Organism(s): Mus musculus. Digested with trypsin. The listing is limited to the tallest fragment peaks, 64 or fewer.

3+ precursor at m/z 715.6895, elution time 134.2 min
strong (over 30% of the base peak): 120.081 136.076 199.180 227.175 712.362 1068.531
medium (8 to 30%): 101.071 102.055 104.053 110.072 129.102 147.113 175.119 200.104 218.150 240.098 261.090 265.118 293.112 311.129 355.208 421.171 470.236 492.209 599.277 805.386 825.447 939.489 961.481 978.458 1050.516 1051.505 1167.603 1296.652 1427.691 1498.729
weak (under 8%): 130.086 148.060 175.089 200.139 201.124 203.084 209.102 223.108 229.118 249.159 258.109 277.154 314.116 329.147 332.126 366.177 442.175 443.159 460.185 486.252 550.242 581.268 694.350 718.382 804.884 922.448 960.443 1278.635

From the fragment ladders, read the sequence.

The precursor at m/z 715.6895, charge 3+, has a neutral mass of 2144.047 Da.

y series, read from the C-terminus, starting from water plus a proton (19.018):
y1 147.113: +128.095 = K
y2 218.150: +71.037 = A
y3 355.208: +137.058 = H
y4 470.236: +115.028 = D
y5 599.277: +129.041 = E
y6 712.362: +113.085 = L/I
y7 825.447: +113.085 = L/I
y8 939.489: +114.042 = N
y9 1068.531: +129.042 = E
y10 1167.603: +99.072 = V
y11 1296.652: +129.049 = E
y12 1427.691: +131.039 = M
y13 1498.729: +71.038 = A
From the final y ion to the full peptide (MH+): 646.32 = a gap, not read here

b series (read from the N-terminus; start 1.007, a proton):
b2 227.175: +226.168 = maybe L/I + L/I
b(n) 718.382: +491.207 = a gap, not read here
b(n) 978.458: +260.076 = a gap that could be E + M

Given the precursor mass, the b ion at 227.175 and the y ion at 1498.729 break bonds that are 420.16 apart: a gap, not read here

From these steps alone: [226.168][420.16]AMEVENLLEDHAK. Each L may be isoleucine.

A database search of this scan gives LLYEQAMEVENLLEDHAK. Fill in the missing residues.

- LL: calculated 226.168, observed 226.168
- YEQ: calculated 420.164, observed 420.16
Its calculated mass is 2144.046 Da, and the precursor gives 2144.047.

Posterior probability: 0.99
Identified fragments:
- immonium Q, 101.071
- immonium E, 102.055
- immonium M, 104.053
- immonium H, 110.072
- y1-H2O, 129.102
- y1-NH3, 130.086
- immonium Y, 136.076
- y1, 147.113
- internal-AM-CO, 175.089
- a2, 199.180
- internal-QA, 200.104
- y2-H2O, 200.139
- y2-NH3, 201.124
- internal-AM, 203.084
- internal-HA, 209.102
- y2, 218.150
- b2, 227.175
- internal-EV, 229.118
- internal-EQ-H2O, 240.098
- internal-LY-CO, 249.159
- internal-EQ, 258.109
- internal-ME, 261.090
- internal-YE-CO, 265.118
- internal-LY, 277.154
- internal-YE, 293.112
- internal-AME-H2O, 314.116
- internal-EQA, 329.147
- internal-AME, 332.126
- y3, 355.208
- internal-YEQ, 421.171
- internal-EQAM, 460.185
- y4, 470.236
- internal-YEQA, 492.209
- y5-H2O, 581.268
- y5, 599.277
- y6-H2O, 694.350
- y6, 712.362
- b6, 718.382
- y14-H2O²⁺, 804.884
- y14-NH3²⁺, 805.386
- y7, 825.447
- y8, 939.489
- b8-H2O, 960.443
- b8, 978.458
- y9-H2O, 1050.516
- y9-NH3, 1051.505
- y9, 1068.531
- y10, 1167.603
- y11-H2O, 1278.635
- y11, 1296.652
- y12, 1427.691
- y13, 1498.729